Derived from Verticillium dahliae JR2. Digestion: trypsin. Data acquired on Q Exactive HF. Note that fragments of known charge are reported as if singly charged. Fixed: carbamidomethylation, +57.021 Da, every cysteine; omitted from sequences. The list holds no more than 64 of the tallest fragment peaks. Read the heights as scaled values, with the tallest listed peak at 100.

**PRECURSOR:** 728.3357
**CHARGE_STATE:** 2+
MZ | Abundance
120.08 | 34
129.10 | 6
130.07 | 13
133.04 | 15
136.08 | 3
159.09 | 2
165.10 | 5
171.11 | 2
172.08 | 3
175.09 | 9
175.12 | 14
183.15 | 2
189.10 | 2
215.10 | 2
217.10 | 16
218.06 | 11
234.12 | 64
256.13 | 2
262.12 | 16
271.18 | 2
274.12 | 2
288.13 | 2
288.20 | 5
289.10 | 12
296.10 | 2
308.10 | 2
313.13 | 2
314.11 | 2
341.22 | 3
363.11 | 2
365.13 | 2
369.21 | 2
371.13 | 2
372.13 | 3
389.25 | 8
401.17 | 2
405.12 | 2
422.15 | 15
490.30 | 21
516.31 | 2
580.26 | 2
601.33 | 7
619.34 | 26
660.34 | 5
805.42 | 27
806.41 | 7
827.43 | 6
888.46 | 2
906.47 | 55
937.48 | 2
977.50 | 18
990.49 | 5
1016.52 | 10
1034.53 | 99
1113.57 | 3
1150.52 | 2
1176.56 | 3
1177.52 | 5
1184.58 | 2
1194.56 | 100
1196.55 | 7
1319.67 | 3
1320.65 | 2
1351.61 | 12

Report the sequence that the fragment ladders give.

With m/z 728.3357 and charge 2+, the precursor has a neutral mass of 1454.657 Da.

y ions: C-terminus first, starting mass water plus a proton (19.018):
y1 175.12: +156.10 = R
y2 288.20: +113.08 = L/I
y3 389.25: +101.05 = T
y4 490.30: +101.05 = T
y5 619.34: +129.04 = E
y6 805.42: +186.08 = W
y7 906.47: +101.05 = T
y8 977.50: +71.03 = A
y9 1034.53: +57.03 = G
y10 1194.56: +160.03 = C(+57.02)
From the final y ion to the whole peptide (MH+): 261.10 = a gap that could be F + N

Here is the b series, read from the N-terminus and starting from a proton (1.007):
b2 262.12: +261.11 = a gap that could be F + N
b3 422.15: +160.03 = C(+57.02)

Combined: <gap 261.11>CGATWETTLR. These steps give only the mass of each gap. Each L may be isoleucine.

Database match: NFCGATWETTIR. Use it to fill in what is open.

NF accounts for the 261.11 gap (calc. 261.111).
The whole peptide comes to 1454.661 Da, against 1454.657 measured.

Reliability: 0.99
Peak annotations:
| m/z | ion |
|---|---|
| 175.12 | y1 |
| 288.20 | y2 |
| 389.25 | y3 |
| 490.30 | y4 |
| 619.34 | y5 |
| 805.42 | y6 |
| 906.47 | y7 |
| 977.50 | y8 |
| 1034.53 | y9 |
| 1194.56 | y10 |
| 262.12 | b2 |
| 422.15 | b3 |
| 271.18 | y2-NH3 |
| 601.33 | y5-H2O |
| 888.46 | y7-H2O |
| 1016.52 | y9-H2O |
| 1176.56 | y10-H2O |
| 1177.52 | y10-NH3 |
| 405.12 | b3-NH3 |
| 234.12 | a2 |
| 218.06 | internal CG |
| 288.13 | internal TW |
| 289.10 | internal CGA |
| 365.13 | internal FCG |
| 120.08 | immonium F |
| 133.04 | immonium C(cam) |
| 159.09 | immonium W |